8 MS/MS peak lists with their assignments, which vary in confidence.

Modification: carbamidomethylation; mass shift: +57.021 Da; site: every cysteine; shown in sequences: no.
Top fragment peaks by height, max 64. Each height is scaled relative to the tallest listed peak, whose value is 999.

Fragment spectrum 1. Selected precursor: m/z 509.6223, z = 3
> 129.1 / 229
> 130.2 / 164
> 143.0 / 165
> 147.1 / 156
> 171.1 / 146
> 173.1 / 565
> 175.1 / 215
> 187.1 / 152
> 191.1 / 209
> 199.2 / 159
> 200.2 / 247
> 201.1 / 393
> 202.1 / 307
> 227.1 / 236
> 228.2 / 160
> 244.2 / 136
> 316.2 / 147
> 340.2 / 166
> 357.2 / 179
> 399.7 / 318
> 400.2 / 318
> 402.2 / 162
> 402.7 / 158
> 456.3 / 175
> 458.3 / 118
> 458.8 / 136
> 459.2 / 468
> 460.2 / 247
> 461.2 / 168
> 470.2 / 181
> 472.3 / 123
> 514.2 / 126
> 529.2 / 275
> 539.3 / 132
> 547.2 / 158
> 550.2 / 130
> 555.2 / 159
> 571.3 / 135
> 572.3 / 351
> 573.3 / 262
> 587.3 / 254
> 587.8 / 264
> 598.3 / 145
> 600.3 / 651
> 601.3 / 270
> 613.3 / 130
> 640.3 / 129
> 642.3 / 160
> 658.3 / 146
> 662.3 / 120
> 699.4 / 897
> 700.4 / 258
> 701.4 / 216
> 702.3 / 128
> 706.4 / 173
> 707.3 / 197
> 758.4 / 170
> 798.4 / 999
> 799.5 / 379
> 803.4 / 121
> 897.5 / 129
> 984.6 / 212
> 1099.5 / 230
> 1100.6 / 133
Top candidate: ISNIDSVVVAERPK
Est. probability: 99%
Close rivals: none
Theoretical neutral mass: 1525.8464 Da | Species: Trichodesmium erythraeum | Neutral mass: 1525.845 Da
Explained peaks:
> 129.1 / 229 "y1-H2O"
> 130.2 / 164 "?"
> 143.0 / 165 "?"
> 147.1 / 156 "y1"
> 171.1 / 146 "?"
> 173.1 / 565 "a2"
> 175.1 / 215 "?"
> 187.1 / 152 "?"
> 191.1 / 209 "?"
> 199.2 / 159 "?"
> 200.2 / 247 "?"
> 201.1 / 393 "b2"
> 202.1 / 307 "?"
> 227.1 / 236 "y2-NH3"
> 228.2 / 160 "?"
> 244.2 / 136 "y2"
> 316.2 / 147 "?"
> 340.2 / 166 "?"
> 357.2 / 179 "?"
> 399.7 / 318 "y7^2"
> 400.2 / 318 "y3"
> 402.2 / 162 "?"
> 402.7 / 158 "?"
> 456.3 / 175 "?"
> 458.3 / 118 "?"
> 458.8 / 136 "?"
> 459.2 / 468 "?"
> 460.2 / 247 "?"
> 461.2 / 168 "?"
> 470.2 / 181 "?"
> 472.3 / 123 "?"
> 514.2 / 126 "?"
> 529.2 / 275 "y4"
> 539.3 / 132 "?"
> 547.2 / 158 "?"
> 550.2 / 130 "y10^2"
> 555.2 / 159 "?"
> 571.3 / 135 "?"
> 572.3 / 351 "?"
> 573.3 / 262 "?"
> 587.3 / 254 "?"
> 587.8 / 264 "?"
> 598.3 / 145 "?"
> 600.3 / 651 "y5"
> 601.3 / 270 "y5+i"
> 613.3 / 130 "b6-NH3"
> 640.3 / 129 "?"
> 642.3 / 160 "b12^2"
> 658.3 / 146 "?"
> 662.3 / 120 "?"
> 699.4 / 897 "y6"
> 700.4 / 258 "y6+i"
> 701.4 / 216 "?"
> 702.3 / 128 "?"
> 706.4 / 173 "?"
> 707.3 / 197 "y13^2"
> 758.4 / 170 "?"
> 798.4 / 999 "y7"
> 799.5 / 379 "y7+i"
> 803.4 / 121 "?"
> 897.5 / 129 "y8"
> 984.6 / 212 "y9"
> 1099.5 / 230 "y10"
> 1100.6 / 133 "y10+i"

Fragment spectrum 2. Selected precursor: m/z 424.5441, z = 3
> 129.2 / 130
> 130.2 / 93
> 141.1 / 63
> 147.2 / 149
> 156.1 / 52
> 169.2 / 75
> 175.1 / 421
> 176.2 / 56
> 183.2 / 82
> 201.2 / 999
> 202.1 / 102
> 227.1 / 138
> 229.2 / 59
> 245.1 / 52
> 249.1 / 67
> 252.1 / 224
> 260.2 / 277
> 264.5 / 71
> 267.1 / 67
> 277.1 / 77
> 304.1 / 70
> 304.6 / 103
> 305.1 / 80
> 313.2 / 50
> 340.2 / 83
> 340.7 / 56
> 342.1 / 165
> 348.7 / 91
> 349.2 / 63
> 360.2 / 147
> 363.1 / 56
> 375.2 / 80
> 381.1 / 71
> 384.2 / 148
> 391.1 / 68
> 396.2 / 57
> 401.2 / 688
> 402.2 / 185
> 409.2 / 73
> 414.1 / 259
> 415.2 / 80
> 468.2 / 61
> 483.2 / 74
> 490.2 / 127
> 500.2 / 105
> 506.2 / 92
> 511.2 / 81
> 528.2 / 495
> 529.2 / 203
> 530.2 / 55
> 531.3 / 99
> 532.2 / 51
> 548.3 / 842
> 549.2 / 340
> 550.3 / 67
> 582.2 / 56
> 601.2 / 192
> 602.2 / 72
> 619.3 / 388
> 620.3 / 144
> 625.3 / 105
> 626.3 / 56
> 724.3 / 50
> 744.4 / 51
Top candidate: FEHNPVFPER
Est. probability: 99%
Close rivals: none
Theoretical neutral mass: 1270.6095 Da | Species: Trichodesmium erythraeum | Neutral mass: 1270.610 Da
Explained peaks:
> 129.2 / 130 "?"
> 130.2 / 93 "?"
> 141.1 / 63 "?"
> 147.2 / 149 "?"
> 156.1 / 52 "?"
> 169.2 / 75 "?"
> 175.1 / 421 "y1"
> 176.2 / 56 "?"
> 183.2 / 82 "?"
> 201.2 / 999 "y3^2"
> 202.1 / 102 "?"
> 227.1 / 138 "?"
> 229.2 / 59 "?"
> 245.1 / 52 "?"
> 249.1 / 67 "a2"
> 252.1 / 224 "?"
> 260.2 / 277 "?"
> 264.5 / 71 "?"
> 267.1 / 67 "?"
> 277.1 / 77 "b2"
> 304.1 / 70 "y2"
> 304.6 / 103 "?"
> 305.1 / 80 "?"
> 313.2 / 50 "b5^2"
> 340.2 / 83 "?"
> 340.7 / 56 "?"
> 342.1 / 165 "?"
> 348.7 / 91 "?"
> 349.2 / 63 "?"
> 360.2 / 147 "?"
> 363.1 / 56 "?"
> 375.2 / 80 "?"
> 381.1 / 71 "?"
> 384.2 / 148 "y3-NH3"
> 391.1 / 68 "?"
> 396.2 / 57 "b3-H2O"
> 401.2 / 688 "y3"
> 402.2 / 185 "y3+i"
> 409.2 / 73 "?"
> 414.1 / 259 "b3"
> 415.2 / 80 "b3+i"
> 468.2 / 61 "?"
> 483.2 / 74 "?"
> 490.2 / 127 "?"
> 500.2 / 105 "a4"
> 506.2 / 92 "?"
> 511.2 / 81 "b4-NH3"
> 528.2 / 495 "b4"
> 529.2 / 203 "b4+i"
> 530.2 / 55 "?"
> 531.3 / 99 "y4-NH3"
> 532.2 / 51 "?"
> 548.3 / 842 "y4"
> 549.2 / 340 "?"
> 550.3 / 67 "?"
> 582.2 / 56 "?"
> 601.2 / 192 "?"
> 602.2 / 72 "?"
> 619.3 / 388 "?"
> 620.3 / 144 "?"
> 625.3 / 105 "b5"
> 626.3 / 56 "b5+i"
> 724.3 / 50 "b6"
> 744.4 / 51 "y6"

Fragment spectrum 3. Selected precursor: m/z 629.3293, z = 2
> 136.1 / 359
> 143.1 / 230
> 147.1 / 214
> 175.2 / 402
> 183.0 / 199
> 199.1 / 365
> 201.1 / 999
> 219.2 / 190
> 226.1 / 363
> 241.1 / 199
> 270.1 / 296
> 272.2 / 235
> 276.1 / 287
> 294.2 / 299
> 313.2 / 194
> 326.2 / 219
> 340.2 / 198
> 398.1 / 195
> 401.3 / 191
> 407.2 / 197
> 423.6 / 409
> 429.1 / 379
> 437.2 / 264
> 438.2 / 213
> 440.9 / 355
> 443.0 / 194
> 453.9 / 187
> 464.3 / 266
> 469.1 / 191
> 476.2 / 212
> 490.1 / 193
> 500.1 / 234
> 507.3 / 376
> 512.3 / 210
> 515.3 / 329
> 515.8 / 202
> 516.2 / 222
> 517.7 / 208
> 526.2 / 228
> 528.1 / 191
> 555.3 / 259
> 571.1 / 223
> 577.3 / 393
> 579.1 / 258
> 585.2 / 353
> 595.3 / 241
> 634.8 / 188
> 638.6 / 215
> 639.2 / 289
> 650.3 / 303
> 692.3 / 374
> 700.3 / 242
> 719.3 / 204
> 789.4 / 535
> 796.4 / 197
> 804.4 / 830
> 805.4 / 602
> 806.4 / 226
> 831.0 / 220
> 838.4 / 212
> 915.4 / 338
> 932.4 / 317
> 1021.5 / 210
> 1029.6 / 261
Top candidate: EVPQSYFLFK
Est. probability: 99%
Close rivals: none
Theoretical neutral mass: 1256.6441 Da | Species: Trichodesmium erythraeum | Neutral mass: 1256.644 Da
Explained peaks:
> 136.1 / 359 "immonium Y"
> 143.1 / 230 "?"
> 147.1 / 214 "y1"
> 175.2 / 402 "?"
> 183.0 / 199 "?"
> 199.1 / 365 "?"
> 201.1 / 999 "a2"
> 219.2 / 190 "?"
> 226.1 / 363 "?"
> 241.1 / 199 "?"
> 270.1 / 296 "?"
> 272.2 / 235 "?"
> 276.1 / 287 "y2-H2O"
> 294.2 / 299 "y2"
> 313.2 / 194 "?"
> 326.2 / 219 "b3"
> 340.2 / 198 "?"
> 398.1 / 195 "?"
> 401.3 / 191 "?"
> 407.2 / 197 "y3"
> 423.6 / 409 "?"
> 429.1 / 379 "?"
> 437.2 / 264 "b4-NH3"
> 438.2 / 213 "?"
> 440.9 / 355 "?"
> 443.0 / 194 "?"
> 453.9 / 187 "?"
> 464.3 / 266 "?"
> 469.1 / 191 "?"
> 476.2 / 212 "?"
> 490.1 / 193 "?"
> 500.1 / 234 "?"
> 507.3 / 376 "?"
> 512.3 / 210 "?"
> 515.3 / 329 "y8^2"
> 515.8 / 202 "?"
> 516.2 / 222 "?"
> 517.7 / 208 "?"
> 526.2 / 228 "?"
> 528.1 / 191 "?"
> 555.3 / 259 "?"
> 571.1 / 223 "?"
> 577.3 / 393 "?"
> 579.1 / 258 "?"
> 585.2 / 353 "?"
> 595.3 / 241 "?"
> 634.8 / 188 "?"
> 638.6 / 215 "?"
> 639.2 / 289 "?"
> 650.3 / 303 "?"
> 692.3 / 374 "?"
> 700.3 / 242 "y5-NH3"
> 719.3 / 204 "?"
> 789.4 / 535 "?"
> 796.4 / 197 "?"
> 804.4 / 830 "y6"
> 805.4 / 602 "?"
> 806.4 / 226 "?"
> 831.0 / 220 "?"
> 838.4 / 212 "?"
> 915.4 / 338 "?"
> 932.4 / 317 "y7"
> 1021.5 / 210 "?"
> 1029.6 / 261 "y8"

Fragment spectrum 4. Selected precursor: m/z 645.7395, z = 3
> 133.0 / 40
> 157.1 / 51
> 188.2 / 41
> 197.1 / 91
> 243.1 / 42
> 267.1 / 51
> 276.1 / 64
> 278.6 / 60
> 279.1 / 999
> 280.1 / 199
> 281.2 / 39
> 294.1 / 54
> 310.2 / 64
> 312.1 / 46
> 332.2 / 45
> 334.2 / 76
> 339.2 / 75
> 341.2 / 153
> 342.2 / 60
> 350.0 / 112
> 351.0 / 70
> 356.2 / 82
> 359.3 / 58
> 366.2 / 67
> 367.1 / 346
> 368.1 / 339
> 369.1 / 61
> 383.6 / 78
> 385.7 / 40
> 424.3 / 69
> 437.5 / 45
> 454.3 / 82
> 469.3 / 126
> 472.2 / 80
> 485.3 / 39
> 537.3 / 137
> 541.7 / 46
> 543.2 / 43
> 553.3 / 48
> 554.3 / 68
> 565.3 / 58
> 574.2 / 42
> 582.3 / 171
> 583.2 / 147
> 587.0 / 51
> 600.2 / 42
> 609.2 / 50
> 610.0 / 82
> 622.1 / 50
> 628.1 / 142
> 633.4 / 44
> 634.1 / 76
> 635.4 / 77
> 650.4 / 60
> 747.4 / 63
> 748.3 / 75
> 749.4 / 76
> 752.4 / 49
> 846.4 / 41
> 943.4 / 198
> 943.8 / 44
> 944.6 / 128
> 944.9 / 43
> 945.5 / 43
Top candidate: IQNLLPTIVPVILNLFK
Est. probability: 90%
Close rivals: none
Theoretical neutral mass: 1934.1969 Da | Species: Trichodesmium erythraeum | Neutral mass: 1934.197 Da
Explained peaks:
> 133.0 / 40 "?"
> 157.1 / 51 "?"
> 188.2 / 41 "?"
> 197.1 / 91 "?"
> 243.1 / 42 "?"
> 267.1 / 51 "?"
> 276.1 / 64 "?"
> 278.6 / 60 "?"
> 279.1 / 999 "?"
> 280.1 / 199 "?"
> 281.2 / 39 "?"
> 294.1 / 54 "y2"
> 310.2 / 64 "?"
> 312.1 / 46 "?"
> 332.2 / 45 "?"
> 334.2 / 76 "?"
> 339.2 / 75 "?"
> 341.2 / 153 "?"
> 342.2 / 60 "?"
> 350.0 / 112 "?"
> 351.0 / 70 "?"
> 356.2 / 82 "b3"
> 359.3 / 58 "?"
> 366.2 / 67 "?"
> 367.1 / 346 "?"
> 368.1 / 339 "?"
> 369.1 / 61 "?"
> 383.6 / 78 "?"
> 385.7 / 40 "?"
> 424.3 / 69 "?"
> 437.5 / 45 "?"
> 454.3 / 82 "?"
> 469.3 / 126 "b4"
> 472.2 / 80 "y8^2"
> 485.3 / 39 "?"
> 537.3 / 137 "?"
> 541.7 / 46 "?"
> 543.2 / 43 "?"
> 553.3 / 48 "?"
> 554.3 / 68 "?"
> 565.3 / 58 "b5-NH3"
> 574.2 / 42 "?"
> 582.3 / 171 "b5"
> 583.2 / 147 "?"
> 587.0 / 51 "?"
> 600.2 / 42 "?"
> 609.2 / 50 "?"
> 610.0 / 82 "?"
> 622.1 / 50 "?"
> 628.1 / 142 "?"
> 633.4 / 44 "?"
> 634.1 / 76 "?"
> 635.4 / 77 "?"
> 650.4 / 60 "?"
> 747.4 / 63 "y6"
> 748.3 / 75 "?"
> 749.4 / 76 "?"
> 752.4 / 49 "?"
> 846.4 / 41 "y7"
> 943.4 / 198 "y8"
> 943.8 / 44 "?"
> 944.6 / 128 "?"
> 944.9 / 43 "?"
> 945.5 / 43 "?"

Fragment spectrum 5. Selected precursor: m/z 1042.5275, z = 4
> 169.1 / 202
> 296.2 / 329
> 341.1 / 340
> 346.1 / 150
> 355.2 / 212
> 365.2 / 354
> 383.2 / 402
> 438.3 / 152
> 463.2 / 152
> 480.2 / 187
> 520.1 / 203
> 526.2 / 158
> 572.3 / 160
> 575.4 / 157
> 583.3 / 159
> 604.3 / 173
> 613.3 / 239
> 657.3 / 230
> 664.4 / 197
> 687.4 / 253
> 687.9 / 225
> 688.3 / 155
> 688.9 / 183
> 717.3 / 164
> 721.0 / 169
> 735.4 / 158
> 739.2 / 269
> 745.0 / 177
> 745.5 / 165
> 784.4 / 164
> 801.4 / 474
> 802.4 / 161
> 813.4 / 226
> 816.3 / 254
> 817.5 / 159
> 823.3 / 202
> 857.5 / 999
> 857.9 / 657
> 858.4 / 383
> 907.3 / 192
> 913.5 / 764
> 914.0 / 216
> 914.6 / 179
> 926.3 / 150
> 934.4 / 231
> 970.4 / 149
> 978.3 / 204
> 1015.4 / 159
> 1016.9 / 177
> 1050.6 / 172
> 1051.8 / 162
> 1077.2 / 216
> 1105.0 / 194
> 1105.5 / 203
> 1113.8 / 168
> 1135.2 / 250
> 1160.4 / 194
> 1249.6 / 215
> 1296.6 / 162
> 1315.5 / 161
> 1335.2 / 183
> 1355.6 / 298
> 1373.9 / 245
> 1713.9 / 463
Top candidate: QHLTPQECFTAVEECGAPVVSIPGGEPLLHPQISEIVK
Est. probability: 90%
Close rivals: none
Theoretical neutral mass: 4166.0817 Da | Species: Trichodesmium erythraeum | Neutral mass: 4166.081 Da
Explained peaks:
> 169.1 / 202 "?"
> 296.2 / 329 "?"
> 341.1 / 340 "y3-H2O"
> 346.1 / 150 "?"
> 355.2 / 212 "?"
> 365.2 / 354 "?"
> 383.2 / 402 "?"
> 438.3 / 152 "?"
> 463.2 / 152 "b4-NH3"
> 480.2 / 187 "b4"
> 520.1 / 203 "?"
> 526.2 / 158 "?"
> 572.3 / 160 "?"
> 575.4 / 157 "y5"
> 583.3 / 159 "?"
> 604.3 / 173 "?"
> 613.3 / 239 "?"
> 657.3 / 230 "b11^2"
> 664.4 / 197 "?"
> 687.4 / 253 "b6-H2O or y12^2"
> 687.9 / 225 "?"
> 688.3 / 155 "?"
> 688.9 / 183 "?"
> 717.3 / 164 "?"
> 721.0 / 169 "?"
> 735.4 / 158 "?"
> 739.2 / 269 "?"
> 745.0 / 177 "?"
> 745.5 / 165 "?"
> 784.4 / 164 "?"
> 801.4 / 474 "?"
> 802.4 / 161 "?"
> 813.4 / 226 "?"
> 816.3 / 254 "y7 or b7-H2O"
> 817.5 / 159 "?"
> 823.3 / 202 "?"
> 857.5 / 999 "y16^2"
> 857.9 / 657 "?"
> 858.4 / 383 "?"
> 907.3 / 192 "?"
> 913.5 / 764 "y8"
> 914.0 / 216 "y17^2"
> 914.6 / 179 "?"
> 926.3 / 150 "?"
> 934.4 / 231 "?"
> 970.4 / 149 "?"
> 978.3 / 204 "?"
> 1015.4 / 159 "?"
> 1016.9 / 177 "?"
> 1050.6 / 172 "y9"
> 1051.8 / 162 "?"
> 1077.2 / 216 "?"
> 1105.0 / 194 "?"
> 1105.5 / 203 "y21^2"
> 1113.8 / 168 "?"
> 1135.2 / 250 "?"
> 1160.4 / 194 "?"
> 1249.6 / 215 "y24^2"
> 1296.6 / 162 "b11-NH3"
> 1315.5 / 161 "?"
> 1335.2 / 183 "?"
> 1355.6 / 298 "?"
> 1373.9 / 245 "y12"
> 1713.9 / 463 "y16"

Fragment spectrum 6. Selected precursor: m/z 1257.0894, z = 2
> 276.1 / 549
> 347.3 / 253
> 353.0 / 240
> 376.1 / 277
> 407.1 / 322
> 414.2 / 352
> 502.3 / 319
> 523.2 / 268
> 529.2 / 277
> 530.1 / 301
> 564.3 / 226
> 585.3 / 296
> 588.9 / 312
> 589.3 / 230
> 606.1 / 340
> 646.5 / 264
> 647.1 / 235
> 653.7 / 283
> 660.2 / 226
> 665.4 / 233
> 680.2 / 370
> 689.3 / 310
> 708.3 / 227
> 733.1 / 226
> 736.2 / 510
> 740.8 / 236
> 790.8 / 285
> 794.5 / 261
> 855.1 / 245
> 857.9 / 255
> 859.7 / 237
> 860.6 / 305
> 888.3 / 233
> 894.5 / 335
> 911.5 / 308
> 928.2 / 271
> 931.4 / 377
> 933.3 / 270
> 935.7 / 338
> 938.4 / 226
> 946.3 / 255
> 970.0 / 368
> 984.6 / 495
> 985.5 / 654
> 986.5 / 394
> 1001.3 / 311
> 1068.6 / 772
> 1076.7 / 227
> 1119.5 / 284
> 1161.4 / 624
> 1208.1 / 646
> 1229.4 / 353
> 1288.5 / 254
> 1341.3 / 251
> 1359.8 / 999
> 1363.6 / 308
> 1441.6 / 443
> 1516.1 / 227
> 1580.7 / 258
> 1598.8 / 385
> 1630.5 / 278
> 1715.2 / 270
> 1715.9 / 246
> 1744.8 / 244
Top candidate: VAGMM[Oxidation]QAFGVEEDM[Oxidation]PIESGLLTR
Est. probability: 50%
Close rivals: VAGM[Oxidation]MQAFGVEEDM[Oxidation]PIESGLLTR, 25%; VAGM[Oxidation]M[Oxidation]QAFGVEEDMPIESGLLTR, 15%
These differ only in where the modification sits.
Species: Trichodesmium erythraeum | Neutral mass: 2512.164 Da
Explained peaks (top candidate):
> 276.1 / 549 "y2"
> 347.3 / 253 "?"
> 353.0 / 240 "?"
> 376.1 / 277 "?"
> 407.1 / 322 "?"
> 414.2 / 352 "?"
> 502.3 / 319 "y4"
> 523.2 / 268 "?"
> 529.2 / 277 "?"
> 530.1 / 301 "?"
> 564.3 / 226 "?"
> 585.3 / 296 "?"
> 588.9 / 312 "?"
> 589.3 / 230 "?"
> 606.1 / 340 "?"
> 646.5 / 264 "y6"
> 647.1 / 235 "?"
> 653.7 / 283 "?"
> 660.2 / 226 "?"
> 665.4 / 233 "?"
> 680.2 / 370 "?"
> 689.3 / 310 "y12^2"
> 708.3 / 227 "?"
> 733.1 / 226 "?"
> 736.2 / 510 "?"
> 740.8 / 236 "?"
> 790.8 / 285 "?"
> 794.5 / 261 "?"
> 855.1 / 245 "?"
> 857.9 / 255 "?"
> 859.7 / 237 "?"
> 860.6 / 305 "?"
> 888.3 / 233 "y8"
> 894.5 / 335 "?"
> 911.5 / 308 "?"
> 928.2 / 271 "?"
> 931.4 / 377 "?"
> 933.3 / 270 "?"
> 935.7 / 338 "?"
> 938.4 / 226 "?"
> 946.3 / 255 "?"
> 970.0 / 368 "?"
> 984.6 / 495 "?"
> 985.5 / 654 "y9"
> 986.5 / 394 "y9+i"
> 1001.3 / 311 "?"
> 1068.6 / 772 "?"
> 1076.7 / 227 "?"
> 1119.5 / 284 "b11-H2O"
> 1161.4 / 624 "?"
> 1208.1 / 646 "?"
> 1229.4 / 353 "?"
> 1288.5 / 254 "?"
> 1341.3 / 251 "?"
> 1359.8 / 999 "?"
> 1363.6 / 308 "b13-H2O"
> 1441.6 / 443 "?"
> 1516.1 / 227 "?"
> 1580.7 / 258 "?"
> 1598.8 / 385 "?"
> 1630.5 / 278 "?"
> 1715.2 / 270 "?"
> 1715.9 / 246 "?"
> 1744.8 / 244 "?"

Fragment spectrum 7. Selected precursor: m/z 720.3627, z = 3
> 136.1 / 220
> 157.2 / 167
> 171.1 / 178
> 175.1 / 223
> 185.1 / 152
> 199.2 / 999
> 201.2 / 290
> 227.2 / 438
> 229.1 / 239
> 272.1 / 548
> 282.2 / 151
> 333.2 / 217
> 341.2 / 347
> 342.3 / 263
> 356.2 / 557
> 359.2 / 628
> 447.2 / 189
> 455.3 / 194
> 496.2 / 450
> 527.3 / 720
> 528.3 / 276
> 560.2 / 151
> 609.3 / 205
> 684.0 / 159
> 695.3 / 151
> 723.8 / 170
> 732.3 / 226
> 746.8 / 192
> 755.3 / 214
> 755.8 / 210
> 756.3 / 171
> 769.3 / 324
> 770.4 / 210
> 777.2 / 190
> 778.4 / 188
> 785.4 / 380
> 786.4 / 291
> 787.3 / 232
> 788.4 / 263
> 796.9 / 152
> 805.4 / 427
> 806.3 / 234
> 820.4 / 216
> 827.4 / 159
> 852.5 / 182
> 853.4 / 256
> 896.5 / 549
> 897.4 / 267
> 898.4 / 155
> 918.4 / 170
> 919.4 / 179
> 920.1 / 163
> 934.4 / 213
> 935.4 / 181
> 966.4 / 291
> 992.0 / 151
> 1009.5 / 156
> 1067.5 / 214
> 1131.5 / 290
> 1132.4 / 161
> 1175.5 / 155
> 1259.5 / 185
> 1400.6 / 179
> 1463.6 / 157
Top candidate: IIEVLQGFQTNM[Oxidation]CIHSPR
Est. probability: 99%
Close rivals: none
Theoretical neutral mass: 2158.0663 Da | Species: Trichodesmium erythraeum | Neutral mass: 2158.066 Da
Explained peaks:
> 136.1 / 220 "?"
> 157.2 / 167 "y1-H2O"
> 171.1 / 178 "?"
> 175.1 / 223 "y1"
> 185.1 / 152 "?"
> 199.2 / 999 "a2"
> 201.2 / 290 "?"
> 227.2 / 438 "b2"
> 229.1 / 239 "?"
> 272.1 / 548 "y2"
> 282.2 / 151 "?"
> 333.2 / 217 "?"
> 341.2 / 347 "?"
> 342.3 / 263 "?"
> 356.2 / 557 "b3"
> 359.2 / 628 "y3"
> 447.2 / 189 "?"
> 455.3 / 194 "b4"
> 496.2 / 450 "y4"
> 527.3 / 720 "?"
> 528.3 / 276 "?"
> 560.2 / 151 "?"
> 609.3 / 205 "y5"
> 684.0 / 159 "?"
> 695.3 / 151 "?"
> 723.8 / 170 "?"
> 732.3 / 226 "y12^2"
> 746.8 / 192 "?"
> 755.3 / 214 "?"
> 755.8 / 210 "?"
> 756.3 / 171 "?"
> 769.3 / 324 "y6"
> 770.4 / 210 "y6+i"
> 777.2 / 190 "?"
> 778.4 / 188 "?"
> 785.4 / 380 "?"
> 786.4 / 291 "?"
> 787.3 / 232 "?"
> 788.4 / 263 "?"
> 796.9 / 152 "?"
> 805.4 / 427 "?"
> 806.3 / 234 "?"
> 820.4 / 216 "?"
> 827.4 / 159 "?"
> 852.5 / 182 "?"
> 853.4 / 256 "y14^2"
> 896.5 / 549 "?"
> 897.4 / 267 "?"
> 898.4 / 155 "?"
> 918.4 / 170 "?"
> 919.4 / 179 "?"
> 920.1 / 163 "?"
> 934.4 / 213 "?"
> 935.4 / 181 "?"
> 966.4 / 291 "?"
> 992.0 / 151 "?"
> 1009.5 / 156 "?"
> 1067.5 / 214 "?"
> 1131.5 / 290 "y9"
> 1132.4 / 161 "y9+i"
> 1175.5 / 155 "?"
> 1259.5 / 185 "y10"
> 1400.6 / 179 "?"
> 1463.6 / 157 "y12"

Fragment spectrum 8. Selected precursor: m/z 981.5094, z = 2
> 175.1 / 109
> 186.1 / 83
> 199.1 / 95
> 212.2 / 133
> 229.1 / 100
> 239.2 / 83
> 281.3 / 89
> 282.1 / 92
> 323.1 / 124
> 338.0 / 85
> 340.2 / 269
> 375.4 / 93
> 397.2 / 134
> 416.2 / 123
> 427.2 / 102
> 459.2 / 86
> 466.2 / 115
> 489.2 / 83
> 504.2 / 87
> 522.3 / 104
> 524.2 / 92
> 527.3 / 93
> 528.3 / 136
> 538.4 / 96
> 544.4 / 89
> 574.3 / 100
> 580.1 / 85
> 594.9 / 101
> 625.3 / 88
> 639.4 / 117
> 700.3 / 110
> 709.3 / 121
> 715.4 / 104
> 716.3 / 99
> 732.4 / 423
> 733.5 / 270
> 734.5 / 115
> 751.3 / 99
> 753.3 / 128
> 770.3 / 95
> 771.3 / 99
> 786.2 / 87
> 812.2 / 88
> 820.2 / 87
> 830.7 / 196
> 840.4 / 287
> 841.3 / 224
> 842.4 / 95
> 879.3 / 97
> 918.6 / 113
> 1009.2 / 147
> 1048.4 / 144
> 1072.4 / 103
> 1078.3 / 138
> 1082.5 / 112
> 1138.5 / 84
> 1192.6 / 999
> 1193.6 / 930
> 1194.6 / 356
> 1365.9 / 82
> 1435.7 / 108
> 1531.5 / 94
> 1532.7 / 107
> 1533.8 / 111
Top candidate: TSQNPNQPISYPIFTVR
Est. probability: 90%
Close rivals: none
Theoretical neutral mass: 1961.0007 Da | Species: Trichodesmium erythraeum | Neutral mass: 1961.004 Da
Explained peaks:
> 175.1 / 109 "y1"
> 186.1 / 83 "?"
> 199.1 / 95 "?"
> 212.2 / 133 "?"
> 229.1 / 100 "?"
> 239.2 / 83 "?"
> 281.3 / 89 "?"
> 282.1 / 92 "?"
> 323.1 / 124 "?"
> 338.0 / 85 "?"
> 340.2 / 269 "?"
> 375.4 / 93 "y3"
> 397.2 / 134 "?"
> 416.2 / 123 "?"
> 427.2 / 102 "?"
> 459.2 / 86 "?"
> 466.2 / 115 "?"
> 489.2 / 83 "?"
> 504.2 / 87 "y4-H2O"
> 522.3 / 104 "y4"
> 524.2 / 92 "?"
> 527.3 / 93 "?"
> 528.3 / 136 "b5"
> 538.4 / 96 "?"
> 544.4 / 89 "?"
> 574.3 / 100 "?"
> 580.1 / 85 "?"
> 594.9 / 101 "?"
> 625.3 / 88 "b6-NH3"
> 639.4 / 117 "?"
> 700.3 / 110 "?"
> 709.3 / 121 "?"
> 715.4 / 104 "y6-NH3"
> 716.3 / 99 "?"
> 732.4 / 423 "y6"
> 733.5 / 270 "?"
> 734.5 / 115 "?"
> 751.3 / 99 "?"
> 753.3 / 128 "b7-NH3"
> 770.3 / 95 "b7"
> 771.3 / 99 "?"
> 786.2 / 87 "?"
> 812.2 / 88 "?"
> 820.2 / 87 "?"
> 830.7 / 196 "?"
> 840.4 / 287 "?"
> 841.3 / 224 "?"
> 842.4 / 95 "?"
> 879.3 / 97 "?"
> 918.6 / 113 "?"
> 1009.2 / 147 "?"
> 1048.4 / 144 "?"
> 1072.4 / 103 "?"
> 1078.3 / 138 "?"
> 1082.5 / 112 "?"
> 1138.5 / 84 "?"
> 1192.6 / 999 "y10"
> 1193.6 / 930 "y10+i"
> 1194.6 / 356 "?"
> 1365.9 / 82 "?"
> 1435.7 / 108 "?"
> 1531.5 / 94 "?"
> 1532.7 / 107 "?"
> 1533.8 / 111 "?"

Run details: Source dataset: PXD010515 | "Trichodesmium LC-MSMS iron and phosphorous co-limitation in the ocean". The sample was prepared from Trichodesmium erythraeum IMS101. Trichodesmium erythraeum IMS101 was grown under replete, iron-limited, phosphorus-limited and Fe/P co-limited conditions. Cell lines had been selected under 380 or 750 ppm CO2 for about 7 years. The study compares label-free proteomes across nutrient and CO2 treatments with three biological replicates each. Experimental condition: strain: IMS101. Digestion enzyme: trypsin. The instrument used was Orbitrap Fusion. Expect fragment mass errors of up to 0.5 m/z.